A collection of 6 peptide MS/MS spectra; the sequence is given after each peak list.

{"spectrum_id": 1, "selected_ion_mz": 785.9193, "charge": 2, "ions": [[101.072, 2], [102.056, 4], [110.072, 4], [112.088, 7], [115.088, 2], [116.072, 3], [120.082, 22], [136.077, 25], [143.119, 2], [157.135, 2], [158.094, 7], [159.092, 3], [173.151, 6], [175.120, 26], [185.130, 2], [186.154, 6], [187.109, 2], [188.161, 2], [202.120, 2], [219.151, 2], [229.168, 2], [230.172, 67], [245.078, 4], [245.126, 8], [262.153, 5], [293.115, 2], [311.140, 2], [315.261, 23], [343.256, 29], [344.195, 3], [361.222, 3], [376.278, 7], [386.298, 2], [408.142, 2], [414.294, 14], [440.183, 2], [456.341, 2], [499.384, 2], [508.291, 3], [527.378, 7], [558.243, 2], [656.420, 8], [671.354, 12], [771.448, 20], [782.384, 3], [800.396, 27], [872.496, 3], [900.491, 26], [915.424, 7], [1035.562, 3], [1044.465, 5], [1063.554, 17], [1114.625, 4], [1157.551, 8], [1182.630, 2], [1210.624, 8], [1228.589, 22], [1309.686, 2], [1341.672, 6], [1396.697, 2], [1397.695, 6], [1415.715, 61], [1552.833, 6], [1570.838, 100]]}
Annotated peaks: 175.120 (y1); 262.153 (y2); 361.222 (y3); 508.291 (y4); 671.354 (y5); 800.396 (y6); 915.424 (y7); 1044.465 (y8); 1157.551 (y9); 1228.589 (y10); 343.256 (b1); 414.294 (b2); 527.378 (b3); 656.420 (b4); 771.448 (b5); 900.491 (b6); 1063.554 (b7); 1210.624 (b8); 1309.686 (b9); 158.094 (y1-NH3); 245.126 (y2-NH3); 344.195 (y3-NH3); 782.384 (y6-H2O); 315.261 (a1); 386.298 (a2); 499.384 (a3); 872.496 (a6); 1035.562 (a7); 1182.630 (a8); 1570.838 (precursor); 157.135 (int(AL-CO)); 185.130 (int(AL)); 187.109 (int(VS)); 245.078 (int(ED)); 293.115 (int(EY)); 311.140 (int(YF)); 408.142 (int(DEY)); 440.183 (int(EYF)); 102.056 (imm(E)); 112.088 (imm(R-NH3)); 120.082 (imm(F)); 136.077 (imm(Y)); 230.172 (tag ion)
Likeliest peptide: [TMT6plex]-IALEDEYFVSR (0.99)
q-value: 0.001 | Source protein: Citrate synthase (cisY, Q0K8G2) | Organism: Cupriavidus necator | Precursor neutral mass: 1569.824 Da

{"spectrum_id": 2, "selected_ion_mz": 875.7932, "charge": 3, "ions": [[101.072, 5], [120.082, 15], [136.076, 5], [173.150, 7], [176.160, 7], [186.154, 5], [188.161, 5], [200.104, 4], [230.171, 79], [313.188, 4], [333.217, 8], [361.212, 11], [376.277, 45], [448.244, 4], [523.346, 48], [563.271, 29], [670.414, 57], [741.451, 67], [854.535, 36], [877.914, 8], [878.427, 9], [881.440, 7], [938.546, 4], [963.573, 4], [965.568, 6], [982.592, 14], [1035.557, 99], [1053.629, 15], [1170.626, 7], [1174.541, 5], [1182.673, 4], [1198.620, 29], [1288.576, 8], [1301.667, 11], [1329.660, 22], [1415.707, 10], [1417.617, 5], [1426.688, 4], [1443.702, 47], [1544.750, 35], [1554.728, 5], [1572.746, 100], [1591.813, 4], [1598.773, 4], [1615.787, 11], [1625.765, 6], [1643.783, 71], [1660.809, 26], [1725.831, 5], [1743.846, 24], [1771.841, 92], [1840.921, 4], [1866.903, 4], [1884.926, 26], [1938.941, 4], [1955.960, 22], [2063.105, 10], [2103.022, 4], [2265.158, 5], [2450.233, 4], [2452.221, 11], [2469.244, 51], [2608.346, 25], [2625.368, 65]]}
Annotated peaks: 376.277 (y1); 523.346 (y2); 670.414 (y3); 741.451 (y4); 854.535 (y5); 982.592 (y6); 1053.629 (y7); 1182.673 (y8); 2063.105 (y13); 2265.158 (y15); 361.212 (b1); 448.244 (b2); 563.271 (b3); 1035.557 (b5); 1198.620 (b6); 1329.660 (b7); 1443.702 (b8); 1572.746 (b9); 1643.783 (b10); 1771.841 (b11); 1884.926 (b12); 1955.960 (b13); 2103.022 (b14); 965.568 (y6-NH3); 1426.688 (b8-NH3); 1554.728 (b9-H2O); 1625.765 (b10-H2O); 877.914 (b11-NH3++); 1866.903 (b12-H2O); 1938.941 (b13-NH3); 333.217 (a1); 1170.626 (a6); 1301.667 (a7); 1415.707 (a8); 1544.750 (a9); 1615.787 (a10); 1743.846 (a11); 2625.368 (precursor); 200.104 (int(AQ)); 313.188 (int(AQL)); 101.072 (imm(Q)); 120.082 (imm(F)); 136.076 (imm(Y)); 230.171 (tag ion)
Likeliest peptide: [TMT6plex]-MSDK[TMT6plex]DYMNEAQLAFFK[TMT6plex] (0.99)
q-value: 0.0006 | Precursor neutral mass: 2624.358 Da

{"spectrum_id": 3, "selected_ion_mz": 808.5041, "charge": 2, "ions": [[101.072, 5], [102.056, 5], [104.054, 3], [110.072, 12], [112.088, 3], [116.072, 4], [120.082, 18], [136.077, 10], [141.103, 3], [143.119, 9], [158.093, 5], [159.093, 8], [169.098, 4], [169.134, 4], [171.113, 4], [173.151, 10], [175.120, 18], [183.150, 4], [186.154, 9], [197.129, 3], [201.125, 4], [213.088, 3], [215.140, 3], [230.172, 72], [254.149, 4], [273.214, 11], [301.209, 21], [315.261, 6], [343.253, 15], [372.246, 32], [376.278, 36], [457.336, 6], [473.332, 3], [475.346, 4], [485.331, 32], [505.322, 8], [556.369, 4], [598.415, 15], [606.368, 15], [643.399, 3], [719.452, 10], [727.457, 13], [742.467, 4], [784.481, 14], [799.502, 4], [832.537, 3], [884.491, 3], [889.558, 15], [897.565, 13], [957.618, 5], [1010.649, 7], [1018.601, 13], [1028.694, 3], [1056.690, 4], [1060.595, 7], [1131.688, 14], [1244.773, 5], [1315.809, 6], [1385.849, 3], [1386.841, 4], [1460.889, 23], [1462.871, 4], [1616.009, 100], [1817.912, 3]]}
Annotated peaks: 376.278 (y1); 505.322 (y2); 606.368 (y3); 719.452 (y4); 832.537 (y5); 889.558 (y6); 1018.601 (y7); 1131.688 (y8); 1244.773 (y9); 1315.809 (y10); 301.209 (b1); 372.246 (b2); 485.331 (b3); 598.415 (b4); 727.457 (b5); 784.481 (b6); 897.565 (b7); 1010.649 (b8); 273.214 (a1); 457.336 (a3); 799.502 (precursor-H2O++); 1616.009 (precursor); 143.119 (int(GL-CO)); 171.113 (int(GL)); 197.129 (int(LT-H2O)); 215.140 (int(LT)); 102.056 (imm(E)); 230.172 (tag ion)
Likeliest peptide: [TMT6plex]-AAIIEGLLTEK[TMT6plex] (0.99)
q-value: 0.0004 | Source protein: DNA topoisomerase (topB, Q0K5G1) | Organism: Cupriavidus necator | Precursor neutral mass: 1614.994 Da

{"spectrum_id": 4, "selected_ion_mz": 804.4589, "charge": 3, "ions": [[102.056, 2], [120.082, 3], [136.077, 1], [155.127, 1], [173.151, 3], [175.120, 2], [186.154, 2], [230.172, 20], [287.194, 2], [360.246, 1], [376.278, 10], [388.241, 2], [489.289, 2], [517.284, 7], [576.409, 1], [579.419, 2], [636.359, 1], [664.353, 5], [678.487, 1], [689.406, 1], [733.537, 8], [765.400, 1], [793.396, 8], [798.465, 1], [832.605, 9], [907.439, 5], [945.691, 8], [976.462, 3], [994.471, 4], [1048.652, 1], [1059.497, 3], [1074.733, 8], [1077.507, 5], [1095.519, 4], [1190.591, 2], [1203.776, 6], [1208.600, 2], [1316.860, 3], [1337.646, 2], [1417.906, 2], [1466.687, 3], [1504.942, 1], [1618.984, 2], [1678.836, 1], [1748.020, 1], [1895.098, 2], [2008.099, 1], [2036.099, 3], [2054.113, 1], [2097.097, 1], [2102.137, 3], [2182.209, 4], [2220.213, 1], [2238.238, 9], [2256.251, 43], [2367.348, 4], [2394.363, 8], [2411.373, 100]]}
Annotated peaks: 376.278 (y1); 733.537 (y2); 832.605 (y3); 945.691 (y4); 1074.733 (y5); 1203.776 (y6); 1316.860 (y7); 1417.906 (y8); 1504.942 (y9); 1618.984 (y10); 1748.020 (y11); 1895.098 (y12); 287.194 (b1); 388.241 (b2); 517.284 (b3); 664.353 (b4); 793.396 (b5); 907.439 (b6); 994.471 (b7); 1095.519 (b8); 1208.600 (b9); 1337.646 (b10); 1466.687 (b11); 1678.836 (b13); 2036.099 (b14); 976.462 (b7-H2O); 1077.507 (b8-H2O); 1190.591 (b9-H2O); 360.246 (a2); 489.289 (a3); 636.359 (a4); 765.400 (a5); 2008.099 (a14); 798.465 (precursor-H2O+++); 2411.373 (precursor); 102.056 (imm(E)); 120.082 (imm(F)); 230.172 (tag ion)
Likeliest peptide: [TMT6plex]-GTEFENSTLEEIVK[TMT6plex]K[TMT6plex] (0.99)
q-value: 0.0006 | Source protein: Superoxide dismutase (sodA, Q0KE13) | Organism: Cupriavidus necator | Precursor neutral mass: 2410.355 Da

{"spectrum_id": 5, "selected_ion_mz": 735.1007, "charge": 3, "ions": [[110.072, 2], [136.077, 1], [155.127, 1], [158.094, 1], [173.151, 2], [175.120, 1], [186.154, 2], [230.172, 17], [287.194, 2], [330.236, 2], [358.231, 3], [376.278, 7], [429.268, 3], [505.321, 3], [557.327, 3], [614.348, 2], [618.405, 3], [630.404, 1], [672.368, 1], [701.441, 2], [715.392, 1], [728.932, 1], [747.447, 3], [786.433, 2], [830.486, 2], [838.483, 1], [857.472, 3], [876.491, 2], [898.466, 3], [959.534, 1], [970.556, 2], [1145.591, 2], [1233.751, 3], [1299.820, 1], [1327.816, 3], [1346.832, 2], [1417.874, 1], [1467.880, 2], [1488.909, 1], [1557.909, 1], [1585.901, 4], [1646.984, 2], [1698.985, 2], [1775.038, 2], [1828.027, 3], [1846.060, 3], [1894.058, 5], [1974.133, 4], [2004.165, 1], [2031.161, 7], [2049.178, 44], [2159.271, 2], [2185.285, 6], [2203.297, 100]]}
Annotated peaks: 376.278 (y1); 505.321 (y2); 618.405 (y3); 747.447 (y4); 876.491 (y5); 1233.751 (y6); 1346.832 (y7); 1417.874 (y8); 1488.909 (y9); 1646.984 (y11); 1775.038 (y12); 1846.060 (y13); 287.194 (b1); 358.231 (b2); 429.268 (b3); 557.327 (b4); 614.348 (b5); 715.392 (b6); 786.433 (b7); 857.472 (b8); 970.556 (b9); 1327.816 (b10); 728.932 (b11++); 1585.901 (b12); 1698.985 (b13); 1828.027 (b14); 330.236 (a2); 1299.820 (a10); 1557.909 (a12); 2203.297 (precursor); 230.172 (tag ion)
Likeliest peptide: [TMT6plex]-GAAQGTAALK[TMT6plex]EEIEK[TMT6plex] (0.99)
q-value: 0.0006 | Source protein: Chaperone protein ClpB (clpB1, Q0K9H5) | Organism: Cupriavidus necator | Precursor neutral mass: 2202.280 Da

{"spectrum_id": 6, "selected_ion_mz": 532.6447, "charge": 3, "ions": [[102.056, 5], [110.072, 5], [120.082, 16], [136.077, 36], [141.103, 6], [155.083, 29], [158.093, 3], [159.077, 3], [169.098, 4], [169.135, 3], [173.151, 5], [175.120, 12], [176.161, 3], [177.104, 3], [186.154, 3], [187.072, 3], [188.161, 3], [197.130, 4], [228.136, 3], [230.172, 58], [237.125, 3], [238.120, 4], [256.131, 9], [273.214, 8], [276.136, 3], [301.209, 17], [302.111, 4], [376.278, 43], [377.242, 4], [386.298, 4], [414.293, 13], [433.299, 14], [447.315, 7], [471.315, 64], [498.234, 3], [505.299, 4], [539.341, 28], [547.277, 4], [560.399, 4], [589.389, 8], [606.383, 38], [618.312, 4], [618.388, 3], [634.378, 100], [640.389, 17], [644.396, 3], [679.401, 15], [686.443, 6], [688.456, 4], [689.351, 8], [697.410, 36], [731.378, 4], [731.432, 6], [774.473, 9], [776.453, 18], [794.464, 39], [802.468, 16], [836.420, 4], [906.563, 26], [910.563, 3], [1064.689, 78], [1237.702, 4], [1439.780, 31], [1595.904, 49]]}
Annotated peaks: 376.278 (y1); 539.341 (y2); 640.389 (y3); 697.410 (y4); 794.464 (y5); 301.209 (b1); 414.293 (b2); 471.315 (b3); 634.378 (b4); 731.432 (b5); 802.468 (b6); 679.401 (y4-H2O); 776.453 (y5-H2O); 273.214 (a1); 386.298 (a2); 606.383 (a4); 774.473 (a6); 141.103 (int(PA-CO)); 155.083 (int(PG)); 159.077 (int(GT)); 169.098 (int(PA)); 238.120 (int(PGT-H2O)); 256.131 (int(PGT)); 136.077 (imm(Y)); 230.172 (tag ion)
Likeliest peptide: [TMT6plex]-ALGYPAPGTYK[TMT6plex] (0.99)
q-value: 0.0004 | Source protein: DNA starvation/stationary phase protection protein (H16_A3108, Q0K738) | Organism: Cupriavidus necator | Precursor neutral mass: 1594.912 Da

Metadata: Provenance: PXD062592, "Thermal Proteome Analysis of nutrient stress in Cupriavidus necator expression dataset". The sample is from Cupriavidus necator H16. Proteins were cut into peptides with trypsin. Spectra were acquired on Q Exactive. Where isotope peaks gave a fragment's charge, it was converted to its singly charged m/z.